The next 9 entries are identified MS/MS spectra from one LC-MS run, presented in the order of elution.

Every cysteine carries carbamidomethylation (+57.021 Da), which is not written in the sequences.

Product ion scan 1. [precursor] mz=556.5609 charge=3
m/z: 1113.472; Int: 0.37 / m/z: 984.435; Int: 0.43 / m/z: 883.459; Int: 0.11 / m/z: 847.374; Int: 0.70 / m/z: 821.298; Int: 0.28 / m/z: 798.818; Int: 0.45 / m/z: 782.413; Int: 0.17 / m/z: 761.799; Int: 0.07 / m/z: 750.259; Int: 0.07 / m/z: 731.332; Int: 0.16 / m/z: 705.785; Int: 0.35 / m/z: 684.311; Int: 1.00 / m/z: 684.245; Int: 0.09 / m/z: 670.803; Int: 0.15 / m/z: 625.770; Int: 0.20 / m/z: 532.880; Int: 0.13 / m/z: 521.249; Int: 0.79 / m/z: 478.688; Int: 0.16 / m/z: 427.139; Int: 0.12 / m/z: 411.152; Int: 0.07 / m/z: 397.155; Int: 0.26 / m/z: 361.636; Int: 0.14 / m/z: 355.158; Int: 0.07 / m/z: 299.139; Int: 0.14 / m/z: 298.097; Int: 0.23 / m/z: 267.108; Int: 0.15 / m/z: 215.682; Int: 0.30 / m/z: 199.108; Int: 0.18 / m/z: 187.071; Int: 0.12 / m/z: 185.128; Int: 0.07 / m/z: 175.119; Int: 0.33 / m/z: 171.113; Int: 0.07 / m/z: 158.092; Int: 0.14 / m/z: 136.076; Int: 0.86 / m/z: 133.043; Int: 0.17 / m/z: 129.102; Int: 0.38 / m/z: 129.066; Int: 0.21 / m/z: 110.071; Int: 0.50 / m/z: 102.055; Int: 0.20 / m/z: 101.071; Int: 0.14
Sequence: AGECHEHYYSQMR
Assignment confidence: 0.99
Not ruled out: none in contention
Explained peaks:
175.119 → y1 +R
521.249 → y4 +SQM
684.311 → y5 +Y
847.374 → y6 +Y
984.435 → y7 +H
1113.472 → y8 +E
625.770 → y9++ +H
705.785 → y10++ +C
798.818 → y12++ +GE
532.880 → y12+++
129.066 → b2 +AG
684.245 → b6
821.298 → b7 +H
411.152 → b7++
158.092 → y1-NH3
761.799 → y11-NH3++
101.071 → a2
187.071 → internal GE
267.108 → internal HE
298.097 → internal CH
427.139 → internal ECH
102.055 → Imm-E
110.071 → Imm-H
133.043 → Imm-C(cam)
136.076 → Imm-Y

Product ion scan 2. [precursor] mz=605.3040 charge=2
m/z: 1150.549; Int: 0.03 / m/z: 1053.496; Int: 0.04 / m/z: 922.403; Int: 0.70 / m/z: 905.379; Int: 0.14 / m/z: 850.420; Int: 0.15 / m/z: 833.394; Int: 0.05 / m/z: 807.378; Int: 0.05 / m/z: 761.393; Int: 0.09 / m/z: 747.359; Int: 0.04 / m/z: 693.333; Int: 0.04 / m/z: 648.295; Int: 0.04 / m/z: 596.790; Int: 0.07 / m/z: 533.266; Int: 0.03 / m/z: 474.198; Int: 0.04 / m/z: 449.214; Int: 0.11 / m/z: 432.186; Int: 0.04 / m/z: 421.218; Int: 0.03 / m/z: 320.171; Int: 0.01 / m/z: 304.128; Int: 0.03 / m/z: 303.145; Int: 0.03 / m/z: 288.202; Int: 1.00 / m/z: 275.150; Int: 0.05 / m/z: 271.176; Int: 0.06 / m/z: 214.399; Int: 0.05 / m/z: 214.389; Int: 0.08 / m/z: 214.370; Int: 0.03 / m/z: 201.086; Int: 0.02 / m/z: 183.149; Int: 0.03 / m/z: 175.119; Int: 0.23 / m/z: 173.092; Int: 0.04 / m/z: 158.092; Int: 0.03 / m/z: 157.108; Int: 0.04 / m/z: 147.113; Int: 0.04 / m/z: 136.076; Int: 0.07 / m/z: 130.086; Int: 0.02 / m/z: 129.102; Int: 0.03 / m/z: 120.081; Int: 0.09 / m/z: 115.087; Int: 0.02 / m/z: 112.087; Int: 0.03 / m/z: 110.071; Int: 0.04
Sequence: RYEPFNDIR
Assignment confidence: 0.99
Not ruled out: none in contention
Explained peaks:
175.119 → y1 +R
288.202 → y2 +I
761.393 → y6
1053.496 → y8 +YE
320.171 → b2 +RY
449.214 → b3 +E
693.333 → b5 +PF
807.378 → b6 +N
922.403 → b7 +D
157.108 → y1-H2O
158.092 → y1-NH3
271.176 → y2-NH3
303.145 → b2-NH3
432.186 → b3-NH3
905.379 → b7-NH3
421.218 → a3
596.790 → precursor-NH3++
474.198 → internal PFND
112.087 → Imm-R-NH3
120.081 → Imm-F
136.076 → Imm-Y

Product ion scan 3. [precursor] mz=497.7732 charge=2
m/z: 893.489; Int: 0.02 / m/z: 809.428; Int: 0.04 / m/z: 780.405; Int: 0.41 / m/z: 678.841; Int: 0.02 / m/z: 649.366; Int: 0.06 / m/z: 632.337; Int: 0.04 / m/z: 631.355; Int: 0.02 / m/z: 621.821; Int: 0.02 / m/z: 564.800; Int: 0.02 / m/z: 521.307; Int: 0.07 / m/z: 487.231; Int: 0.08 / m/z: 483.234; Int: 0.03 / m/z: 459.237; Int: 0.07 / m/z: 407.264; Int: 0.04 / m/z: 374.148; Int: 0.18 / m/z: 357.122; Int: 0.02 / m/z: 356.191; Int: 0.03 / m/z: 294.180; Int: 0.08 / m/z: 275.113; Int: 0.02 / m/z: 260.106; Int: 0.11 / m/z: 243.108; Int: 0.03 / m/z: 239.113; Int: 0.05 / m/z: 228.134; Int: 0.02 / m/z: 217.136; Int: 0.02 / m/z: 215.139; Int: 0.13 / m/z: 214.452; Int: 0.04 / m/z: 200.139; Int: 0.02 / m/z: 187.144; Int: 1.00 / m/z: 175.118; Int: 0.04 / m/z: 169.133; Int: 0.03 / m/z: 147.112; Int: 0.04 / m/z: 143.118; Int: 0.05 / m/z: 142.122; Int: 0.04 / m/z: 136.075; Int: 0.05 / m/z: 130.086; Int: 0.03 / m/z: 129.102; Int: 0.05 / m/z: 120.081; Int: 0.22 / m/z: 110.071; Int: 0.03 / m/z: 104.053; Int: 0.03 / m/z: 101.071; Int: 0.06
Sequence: TIMQNIFK
Assignment confidence: 0.99
Not ruled out: none in contention
Explained peaks:
147.112 → y1 +K
294.180 → y2 +F
407.264 → y3 +I
521.307 → y4 +N
649.366 → y5 +Q
780.405 → y6 +M
893.489 → y7 +I
215.139 → b2 +TI
129.102 → y1-H2O
130.086 → y1-NH3
632.337 → y5-NH3
187.144 → a2
200.139 → internal NI-CO
228.134 → internal NI
243.108 → internal QN
260.106 → internal MQ
356.191 → internal QNI
374.148 → internal MQN
487.231 → internal IMQN
101.071 → Imm-Q
104.053 → Imm-M
120.081 → Imm-F

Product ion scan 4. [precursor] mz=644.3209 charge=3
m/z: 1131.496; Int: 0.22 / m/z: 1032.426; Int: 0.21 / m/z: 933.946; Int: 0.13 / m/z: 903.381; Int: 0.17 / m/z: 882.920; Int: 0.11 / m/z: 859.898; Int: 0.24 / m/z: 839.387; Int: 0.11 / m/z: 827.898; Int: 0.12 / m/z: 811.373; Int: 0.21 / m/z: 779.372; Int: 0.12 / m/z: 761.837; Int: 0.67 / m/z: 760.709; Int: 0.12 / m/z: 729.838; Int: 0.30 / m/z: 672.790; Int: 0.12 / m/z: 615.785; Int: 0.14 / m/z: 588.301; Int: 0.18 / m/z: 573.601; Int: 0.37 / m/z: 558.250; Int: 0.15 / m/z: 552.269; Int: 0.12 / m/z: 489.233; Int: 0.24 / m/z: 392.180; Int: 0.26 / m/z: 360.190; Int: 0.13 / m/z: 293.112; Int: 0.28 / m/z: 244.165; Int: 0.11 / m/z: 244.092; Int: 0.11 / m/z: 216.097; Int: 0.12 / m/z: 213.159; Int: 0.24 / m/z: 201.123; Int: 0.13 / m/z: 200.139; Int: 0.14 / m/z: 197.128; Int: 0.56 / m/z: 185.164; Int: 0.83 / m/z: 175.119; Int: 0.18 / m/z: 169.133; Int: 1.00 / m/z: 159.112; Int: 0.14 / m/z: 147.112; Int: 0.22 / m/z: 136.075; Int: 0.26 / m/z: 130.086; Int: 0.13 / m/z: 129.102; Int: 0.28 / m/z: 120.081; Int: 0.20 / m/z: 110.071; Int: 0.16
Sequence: LVPVYEVVEHDEM(+15.99)VEK
Assignment confidence: 0.99
Not ruled out: none in contention
Explained peaks:
147.112 → y1 +K
903.381 → y7
1032.426 → y8 +E
1131.496 → y9 +V
615.785 → y10++ +V
761.837 → y12++ +YE
811.373 → y13++ +V
859.898 → y14++ +P
573.601 → y14+++
213.159 → b2 +LV
129.102 → y1-H2O
130.086 → y1-NH3
839.387 → y7-CH4SO
729.838 → y12-CH4SO++
779.372 → y13-CH4SO++
827.898 → y14-CH4SO++
185.164 → a2
360.190 → internal PVY
392.180 → internal VYE
489.233 → internal PVYE
588.301 → internal PVYEV
110.071 → Imm-H
136.075 → Imm-Y

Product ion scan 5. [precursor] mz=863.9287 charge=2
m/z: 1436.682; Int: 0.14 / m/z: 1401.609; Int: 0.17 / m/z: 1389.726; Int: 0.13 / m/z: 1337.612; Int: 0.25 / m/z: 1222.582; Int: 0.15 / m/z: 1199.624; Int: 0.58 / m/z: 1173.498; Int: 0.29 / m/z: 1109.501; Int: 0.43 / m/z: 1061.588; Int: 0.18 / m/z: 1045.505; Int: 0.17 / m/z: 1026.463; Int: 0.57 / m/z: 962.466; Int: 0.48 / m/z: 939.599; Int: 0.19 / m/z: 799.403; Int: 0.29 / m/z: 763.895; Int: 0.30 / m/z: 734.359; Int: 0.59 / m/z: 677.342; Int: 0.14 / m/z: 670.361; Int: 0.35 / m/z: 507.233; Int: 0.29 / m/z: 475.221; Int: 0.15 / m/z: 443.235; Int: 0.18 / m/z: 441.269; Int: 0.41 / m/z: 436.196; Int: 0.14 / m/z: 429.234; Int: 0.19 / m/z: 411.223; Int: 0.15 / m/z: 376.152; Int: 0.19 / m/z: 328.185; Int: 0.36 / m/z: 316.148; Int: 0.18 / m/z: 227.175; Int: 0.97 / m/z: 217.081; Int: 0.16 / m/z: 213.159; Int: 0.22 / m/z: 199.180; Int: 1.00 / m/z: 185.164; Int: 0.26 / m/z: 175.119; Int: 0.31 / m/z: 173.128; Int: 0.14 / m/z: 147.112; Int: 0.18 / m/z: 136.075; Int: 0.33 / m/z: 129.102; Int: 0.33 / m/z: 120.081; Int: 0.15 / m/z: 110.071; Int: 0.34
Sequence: LIVDLM(+15.99)YEGGIANM(+15.99)R
Assignment confidence: 0.99
Not ruled out: none in contention
Explained peaks:
175.119 → y1 +R
436.196 → y3 +NM(+15.99)
507.233 → y4 +A
677.342 → y6 +GI
734.359 → y7 +G
1026.463 → y9 +YE
1173.498 → y10 +M(+15.99)
1401.609 → y12 +DL
227.175 → b2 +LI
441.269 → b4 +VD
443.235 → y4-CH4SO
670.361 → y7-CH4SO
799.403 → y8-CH4SO
962.466 → y9-CH4SO
1109.501 → y10-CH4SO
1222.582 → y11-CH4SO
1337.612 → y12-CH4SO
1436.682 → y13-CH4SO
199.180 → a2
185.164 → internal IV-CO
213.159 → internal IV
328.185 → internal IVD
376.152 → internal DLM(+15.99)
475.221 → internal VDLM(+15.99)
136.075 → Imm-Y

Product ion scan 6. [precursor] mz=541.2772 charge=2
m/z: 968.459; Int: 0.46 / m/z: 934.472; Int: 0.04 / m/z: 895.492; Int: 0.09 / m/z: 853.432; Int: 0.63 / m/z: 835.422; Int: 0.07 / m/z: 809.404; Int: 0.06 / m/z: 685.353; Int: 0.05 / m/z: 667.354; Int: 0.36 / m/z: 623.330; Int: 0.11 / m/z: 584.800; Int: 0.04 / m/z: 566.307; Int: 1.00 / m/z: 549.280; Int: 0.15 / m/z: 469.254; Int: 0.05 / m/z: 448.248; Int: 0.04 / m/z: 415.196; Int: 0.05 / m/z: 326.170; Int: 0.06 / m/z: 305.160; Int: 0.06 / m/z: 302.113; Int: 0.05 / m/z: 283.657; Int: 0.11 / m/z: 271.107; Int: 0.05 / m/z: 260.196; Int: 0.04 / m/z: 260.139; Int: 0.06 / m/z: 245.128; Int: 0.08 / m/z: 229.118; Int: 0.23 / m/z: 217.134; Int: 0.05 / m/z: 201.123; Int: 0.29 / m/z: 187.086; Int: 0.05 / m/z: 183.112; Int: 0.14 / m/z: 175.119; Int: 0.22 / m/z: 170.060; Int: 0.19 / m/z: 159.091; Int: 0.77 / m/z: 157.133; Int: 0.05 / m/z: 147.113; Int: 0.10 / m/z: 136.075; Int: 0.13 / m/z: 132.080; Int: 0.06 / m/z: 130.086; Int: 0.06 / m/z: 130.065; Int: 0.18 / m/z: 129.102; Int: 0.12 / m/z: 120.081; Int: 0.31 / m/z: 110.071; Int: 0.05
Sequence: IDWTPFFR
Assignment confidence: 0.99
Not ruled out: none in contention
Explained peaks:
175.119 → y1 +R
469.254 → y3 +FF
566.307 → y4 +P
283.657 → y4++
667.354 → y5 +T
853.432 → y6 +W
968.459 → y7 +D
229.118 → b2 +ID
415.196 → b3 +W
305.160 → y2-NH3
549.280 → y4-NH3
835.422 → y6-H2O
201.123 → a2
217.134 → internal PF-CO
245.128 → internal PF
302.113 → internal DW
120.081 → Imm-F
159.091 → Imm-W

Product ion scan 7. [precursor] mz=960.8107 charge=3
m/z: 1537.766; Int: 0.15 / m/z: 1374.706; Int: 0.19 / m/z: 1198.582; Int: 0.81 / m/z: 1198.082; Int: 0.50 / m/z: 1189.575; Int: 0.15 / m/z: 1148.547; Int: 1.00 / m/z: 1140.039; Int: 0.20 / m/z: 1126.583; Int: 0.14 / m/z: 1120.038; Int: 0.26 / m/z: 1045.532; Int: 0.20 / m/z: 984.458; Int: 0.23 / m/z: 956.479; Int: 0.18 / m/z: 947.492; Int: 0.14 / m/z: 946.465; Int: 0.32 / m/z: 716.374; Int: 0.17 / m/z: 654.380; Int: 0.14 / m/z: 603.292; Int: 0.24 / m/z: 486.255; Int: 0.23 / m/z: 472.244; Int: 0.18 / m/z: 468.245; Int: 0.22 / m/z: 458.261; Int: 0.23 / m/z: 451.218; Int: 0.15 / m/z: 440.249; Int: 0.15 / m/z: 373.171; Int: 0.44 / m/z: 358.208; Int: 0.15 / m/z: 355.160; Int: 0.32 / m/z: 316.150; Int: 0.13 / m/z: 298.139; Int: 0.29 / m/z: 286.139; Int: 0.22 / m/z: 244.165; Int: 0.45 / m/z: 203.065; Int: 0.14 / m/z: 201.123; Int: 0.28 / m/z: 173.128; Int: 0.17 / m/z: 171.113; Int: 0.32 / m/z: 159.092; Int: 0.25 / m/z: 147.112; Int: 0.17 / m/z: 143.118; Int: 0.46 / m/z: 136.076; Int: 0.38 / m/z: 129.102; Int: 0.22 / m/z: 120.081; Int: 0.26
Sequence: GLDSLVGGTIWDEYSNKVTELMNNPK
Assignment confidence: 0.99
Not ruled out: none in contention
Explained peaks:
147.112 → y1 +K
244.165 → y2 +P
358.208 → y3 +N
603.292 → y5 +MN
716.374 → y6 +L
946.465 → y8 +TE
1045.532 → y9 +V
1374.706 → y12 +SNK
1537.766 → y13 +Y
984.458 → y16++ +WDE
1120.038 → y19++ +GTI
1148.547 → y20++ +G
1198.082 → y21++ +V
171.113 → b2 +GL
286.139 → b3 +D
373.171 → b4 +S
486.255 → b5 +L
129.102 → y1-H2O
1140.039 → y20-NH3++
1189.575 → y21-NH3++
355.160 → b4-H2O
468.245 → b5-H2O
143.118 → a2
458.261 → a5
173.128 → internal SL-CO
201.123 → internal SL
203.065 → internal DS
298.139 → internal LDS-H2O
316.150 → internal LDS
136.076 → Imm-Y
159.092 → Imm-W
1198.582 → y21++ 13C

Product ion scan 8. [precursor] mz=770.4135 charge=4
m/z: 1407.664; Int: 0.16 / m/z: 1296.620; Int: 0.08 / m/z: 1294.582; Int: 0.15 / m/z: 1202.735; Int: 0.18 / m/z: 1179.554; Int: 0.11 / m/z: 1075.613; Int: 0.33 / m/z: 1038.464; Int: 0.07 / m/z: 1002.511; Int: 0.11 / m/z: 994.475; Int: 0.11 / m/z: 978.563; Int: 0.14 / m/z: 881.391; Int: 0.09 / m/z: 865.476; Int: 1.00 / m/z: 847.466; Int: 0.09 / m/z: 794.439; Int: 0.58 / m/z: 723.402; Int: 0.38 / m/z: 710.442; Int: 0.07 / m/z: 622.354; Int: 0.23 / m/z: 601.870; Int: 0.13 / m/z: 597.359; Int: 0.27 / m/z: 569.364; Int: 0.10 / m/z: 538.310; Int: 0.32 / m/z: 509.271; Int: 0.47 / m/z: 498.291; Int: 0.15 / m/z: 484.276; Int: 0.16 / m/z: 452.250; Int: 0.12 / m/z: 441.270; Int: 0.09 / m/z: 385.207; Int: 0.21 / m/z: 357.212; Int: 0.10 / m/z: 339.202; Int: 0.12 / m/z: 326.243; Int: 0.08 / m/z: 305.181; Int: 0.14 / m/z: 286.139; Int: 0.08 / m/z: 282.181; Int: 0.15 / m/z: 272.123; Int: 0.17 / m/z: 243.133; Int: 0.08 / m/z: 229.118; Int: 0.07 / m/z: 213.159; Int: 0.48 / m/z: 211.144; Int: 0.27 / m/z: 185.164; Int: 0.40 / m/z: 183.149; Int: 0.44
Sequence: VLLDGVIDGQLDGAHMLAGQPLAATIGFGTK
Assignment confidence: 0.99
Not ruled out: none in contention
Explained peaks:
305.181 → y3 +GTK
452.250 → y4 +F
509.271 → y5 +G
622.354 → y6 +I
723.402 → y7 +T
794.439 → y8 +A
865.476 → y9 +A
978.563 → y10 +L
1075.613 → y11 +P
538.310 → y11++
213.159 → b2 +VL
326.243 → b3 +L
441.270 → b4 +D
498.291 → b5 +G
597.359 → b6 +V
710.442 → b7 +I
1002.511 → b20++
847.466 → y9-H2O
185.164 → a2
569.364 → a6
183.149 → internal PL-CO
211.144 → internal PL
229.118 → internal LD
272.123 → internal DGV
282.181 → internal PLA
286.139 → internal LDG
339.202 → internal QPL
357.212 → internal LAAT
385.207 → internal LDGV

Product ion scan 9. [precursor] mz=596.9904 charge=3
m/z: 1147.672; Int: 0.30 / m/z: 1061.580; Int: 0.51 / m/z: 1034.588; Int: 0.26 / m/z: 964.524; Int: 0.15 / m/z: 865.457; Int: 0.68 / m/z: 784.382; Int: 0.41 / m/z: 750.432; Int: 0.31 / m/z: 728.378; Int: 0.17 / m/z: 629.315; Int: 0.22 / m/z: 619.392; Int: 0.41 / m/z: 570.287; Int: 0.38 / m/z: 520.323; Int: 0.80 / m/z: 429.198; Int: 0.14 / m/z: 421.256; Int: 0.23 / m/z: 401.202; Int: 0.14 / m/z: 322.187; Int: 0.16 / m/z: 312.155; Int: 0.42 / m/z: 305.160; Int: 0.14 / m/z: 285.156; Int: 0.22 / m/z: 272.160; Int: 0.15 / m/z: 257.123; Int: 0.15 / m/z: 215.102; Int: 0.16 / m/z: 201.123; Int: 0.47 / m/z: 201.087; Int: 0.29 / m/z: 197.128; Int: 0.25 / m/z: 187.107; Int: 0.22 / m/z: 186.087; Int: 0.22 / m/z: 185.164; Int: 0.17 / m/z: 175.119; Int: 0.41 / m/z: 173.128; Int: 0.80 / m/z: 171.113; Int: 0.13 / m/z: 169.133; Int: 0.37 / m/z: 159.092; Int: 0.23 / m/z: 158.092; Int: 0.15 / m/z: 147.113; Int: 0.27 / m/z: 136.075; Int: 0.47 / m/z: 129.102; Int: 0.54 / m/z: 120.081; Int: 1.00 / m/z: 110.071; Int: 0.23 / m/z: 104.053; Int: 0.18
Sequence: SLAEIDVPVDMVVVFR
Assignment confidence: 0.99
Not ruled out: none in contention
Explained peaks:
175.119 → y1 +R
322.187 → y2 +F
421.256 → y3 +V
520.323 → y4 +V
619.392 → y5 +V
750.432 → y6 +M
865.457 → y7 +D
964.524 → y8 +V
1061.580 → y9 +P
201.123 → b2 +SL
272.160 → b3 +A
401.202 → b4 +E
629.315 → b6 +ID
728.378 → b7 +V
158.092 → y1-NH3
305.160 → y2-NH3
173.128 → a2
169.133 → internal VP-CO
187.107 → internal DV-CO
197.128 → internal VP
201.087 → internal AE
215.102 → internal DV
312.155 → internal DVP
429.198 → internal AEID
104.053 → Imm-M
120.081 → Imm-F

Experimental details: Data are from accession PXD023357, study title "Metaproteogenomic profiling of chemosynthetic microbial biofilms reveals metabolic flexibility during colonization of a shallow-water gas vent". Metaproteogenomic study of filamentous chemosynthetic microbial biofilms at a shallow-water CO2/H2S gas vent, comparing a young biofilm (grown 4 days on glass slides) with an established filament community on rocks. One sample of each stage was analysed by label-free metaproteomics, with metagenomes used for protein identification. Recorded for this sample: organism: microbial mat metagenome (Epsilon- and Gammaproteobacteria); material: filamentous microbial biofilm; setting: shallow-water marine gas vent, about 3 m depth; extract: total protein, Laemmli buffer and urea, in-gel trypsin digest; method: label-free nanoLC-MS/MS, C18, Q Exactive HF, data-dependent acquisition. Proteolysis was carried out with trypsin.